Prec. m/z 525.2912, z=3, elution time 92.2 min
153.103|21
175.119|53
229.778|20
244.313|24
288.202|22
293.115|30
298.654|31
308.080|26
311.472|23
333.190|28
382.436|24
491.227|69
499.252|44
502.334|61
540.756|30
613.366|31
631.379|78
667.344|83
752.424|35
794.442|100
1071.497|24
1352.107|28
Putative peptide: DSKPAPAIYETLIR, 99%
Chemical formula: C71H116N18O22; Organism: Mus musculus; Neutral mass: 1572.852 Da
What each peak is: 175.12: y1 | 288.20: y2 | 502.33: y4 | 631.38: y5 | 794.44: y6 | 499.25: b5 | 298.65: b6++ | 667.34: b7 | 613.37: y5-H2O | 293.12: int. YE

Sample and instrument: The sample was prepared from Mus musculus. Digested with trypsin. The peptide ions were fragmented by HCD; the mass spectrometer was Orbitrap Exploris 480.